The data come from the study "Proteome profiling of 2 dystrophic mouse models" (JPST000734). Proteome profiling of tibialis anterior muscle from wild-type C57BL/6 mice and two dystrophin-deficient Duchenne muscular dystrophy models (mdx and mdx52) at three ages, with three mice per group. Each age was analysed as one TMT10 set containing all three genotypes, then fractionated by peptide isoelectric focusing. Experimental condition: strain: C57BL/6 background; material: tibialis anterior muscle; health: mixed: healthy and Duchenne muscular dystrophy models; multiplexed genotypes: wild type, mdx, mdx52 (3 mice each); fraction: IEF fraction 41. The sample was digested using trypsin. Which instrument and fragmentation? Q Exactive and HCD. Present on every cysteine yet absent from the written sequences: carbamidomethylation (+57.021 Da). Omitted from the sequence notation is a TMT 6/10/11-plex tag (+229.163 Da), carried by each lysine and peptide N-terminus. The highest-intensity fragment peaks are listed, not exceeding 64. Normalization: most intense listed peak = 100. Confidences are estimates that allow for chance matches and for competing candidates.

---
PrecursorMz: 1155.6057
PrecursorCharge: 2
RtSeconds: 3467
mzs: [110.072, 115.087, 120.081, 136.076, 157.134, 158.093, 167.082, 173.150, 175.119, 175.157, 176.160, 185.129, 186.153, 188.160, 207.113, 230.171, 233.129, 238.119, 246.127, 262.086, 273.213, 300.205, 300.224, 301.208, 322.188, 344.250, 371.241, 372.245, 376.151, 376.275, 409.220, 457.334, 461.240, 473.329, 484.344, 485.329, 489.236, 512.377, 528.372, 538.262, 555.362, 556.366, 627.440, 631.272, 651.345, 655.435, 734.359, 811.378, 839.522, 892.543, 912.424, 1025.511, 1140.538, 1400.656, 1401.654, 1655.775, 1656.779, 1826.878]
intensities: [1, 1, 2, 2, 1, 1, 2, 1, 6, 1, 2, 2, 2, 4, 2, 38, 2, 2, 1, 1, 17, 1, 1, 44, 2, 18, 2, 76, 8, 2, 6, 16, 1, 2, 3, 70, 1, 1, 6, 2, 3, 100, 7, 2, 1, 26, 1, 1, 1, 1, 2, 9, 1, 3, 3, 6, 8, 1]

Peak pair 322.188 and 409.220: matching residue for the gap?
The residue mass of serine (S) is 87.032, which matches the gap of 87.032.

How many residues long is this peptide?
Length: 19 residues.

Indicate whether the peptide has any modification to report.
No modifications to list.

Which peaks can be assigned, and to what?
mz,ion
120.081,immonium F
136.076,immonium Y
157.134,int(AI-CO)
158.093,y1-NH3
175.119,y1
185.129,int(AI)
230.171,tag ion
262.086,int(TC)
273.213,a1
301.208,b1
322.188,y2
344.250,a2
372.245,b2
376.151,int(PYD)
409.220,y3
457.334,a3
485.329,b3
489.236,int(PYDI)
528.372,a4
538.262,y4
556.366,b4
627.440,a5
631.272,int(PSAPYD)
651.345,y5
655.435,b5
811.378,y6
839.522,b7
892.543,b8-H2O
912.424,y7
1025.511,y8
1140.538,y9
1400.656,y11
1401.654,y11 iso1
1655.775,y14
1656.779,y14 iso1

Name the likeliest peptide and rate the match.
AAIAVPSAPYDITCLESFR (prob. 0.99)

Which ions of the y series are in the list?
y1, y2, y3, y4, y5, y6, y7, y8, y9, y11 and y14.

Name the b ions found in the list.
b1, b2, b3, b4, b5 and b7.

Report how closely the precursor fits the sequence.
Error in ppm: +1.7 (calculated m/z 1155.6037).

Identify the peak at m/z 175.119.
m/z 175.119, ion y1, the last residue (R), charge 1+.